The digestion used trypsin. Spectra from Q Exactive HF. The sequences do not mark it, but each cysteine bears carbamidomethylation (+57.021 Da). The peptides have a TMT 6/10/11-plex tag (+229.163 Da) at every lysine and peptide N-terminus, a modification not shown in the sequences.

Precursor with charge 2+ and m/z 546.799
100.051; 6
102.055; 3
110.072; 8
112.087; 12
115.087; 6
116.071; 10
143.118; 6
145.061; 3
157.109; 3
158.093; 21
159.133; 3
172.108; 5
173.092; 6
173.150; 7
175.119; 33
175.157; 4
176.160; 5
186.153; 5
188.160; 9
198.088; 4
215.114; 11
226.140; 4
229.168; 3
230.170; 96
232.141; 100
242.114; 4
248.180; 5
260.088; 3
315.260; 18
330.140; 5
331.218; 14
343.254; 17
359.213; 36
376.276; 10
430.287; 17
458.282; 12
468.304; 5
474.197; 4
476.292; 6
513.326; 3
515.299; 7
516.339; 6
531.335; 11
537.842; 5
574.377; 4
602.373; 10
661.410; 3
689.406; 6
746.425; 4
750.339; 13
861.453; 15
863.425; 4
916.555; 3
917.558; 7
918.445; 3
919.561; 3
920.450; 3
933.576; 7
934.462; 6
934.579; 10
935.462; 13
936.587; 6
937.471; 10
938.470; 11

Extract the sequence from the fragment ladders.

Precursor m/z 546.799, charge 2+, neutral mass 1091.583 Da.

Series: y; read from: C-terminus; start: water plus a proton (19.018):
y1 175.119: +156.101 = R
y2 232.141: +57.022 = G
y 750.339: +518.198 = a stretch that the mass alone does not identify
The whole peptide (MH+) lies 342.25 above the last y ion, matching L/I with the terminal +229.16

Series: b; read from: N-terminus; start: a proton (1.007):
b1 343.254: +342.247 = L/I with the terminal +229.16
b2 430.287: +87.033 = S
b3 531.335: +101.048 = T
b4 602.373: +71.038 = A
b5 689.406: +87.033 = S
b6 746.425: +57.019 = G
b7 861.453: +115.028 = D
The whole peptide (MH+ - H2O) lies 213.13 above the last b ion, matching maybe G + R, or N + V; order not shown

The match is ISTASGDGR (calculated mass 1091.577 Da). Note that the steps do not separate L from I.

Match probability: 99%
Interpreted peaks:
112.087	R-NH3 immonium
145.061	int(SG)
157.109	y1-H2O
158.093	y1-NH3
173.092	int(TA)
175.119	y1
215.114	y2-NH3
230.170	cleaved tag
232.141	y2
260.088	int(SGD)
315.260	a1
330.140	y3-NH3
343.254	b1
430.287	b2
474.197	y5-NH3
513.326	b3-H2O
531.335	b3
574.377	a4
602.373	b4
661.410	a5
689.406	b5
746.425	b6
750.339	y8
861.453	b7